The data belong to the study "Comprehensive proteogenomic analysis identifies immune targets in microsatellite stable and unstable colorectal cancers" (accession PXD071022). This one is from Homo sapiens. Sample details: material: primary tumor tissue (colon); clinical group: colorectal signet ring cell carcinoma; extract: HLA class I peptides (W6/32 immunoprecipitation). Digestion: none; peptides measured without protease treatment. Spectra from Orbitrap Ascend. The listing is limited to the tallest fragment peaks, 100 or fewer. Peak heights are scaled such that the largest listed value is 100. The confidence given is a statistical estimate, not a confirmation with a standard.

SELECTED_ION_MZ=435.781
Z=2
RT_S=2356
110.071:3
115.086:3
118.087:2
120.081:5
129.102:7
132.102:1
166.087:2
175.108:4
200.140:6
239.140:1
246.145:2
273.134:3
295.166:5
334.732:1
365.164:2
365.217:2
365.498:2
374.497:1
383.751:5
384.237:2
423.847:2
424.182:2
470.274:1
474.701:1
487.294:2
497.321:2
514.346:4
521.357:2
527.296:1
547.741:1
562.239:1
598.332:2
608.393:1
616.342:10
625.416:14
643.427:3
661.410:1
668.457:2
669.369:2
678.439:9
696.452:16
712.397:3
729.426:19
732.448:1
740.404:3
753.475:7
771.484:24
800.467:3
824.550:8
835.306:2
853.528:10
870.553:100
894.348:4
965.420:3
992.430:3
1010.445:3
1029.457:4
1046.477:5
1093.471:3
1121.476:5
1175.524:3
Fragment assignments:
118.087 y(1)+
175.108 y(2)+
246.145 y(3)+
643.427 y(6)+
384.237 b(3)+
497.321 b(4)+
625.416 b(5)+
696.452 b(6)+
753.475 b(7)+
608.393 b(5)-NH3+
678.439 b(6)-H2O+
200.140 a(2)+
668.457 a(6)+
870.553 precursor+
Putative peptide: NLRLKAGV - confident
Theoretical neutral mass: 869.5447 Da
Matched intensity: 49%
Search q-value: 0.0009
Protein match: Plectin (PLEC, Q15149)
Species: Homo sapiens
Observed mass: 869.547 Da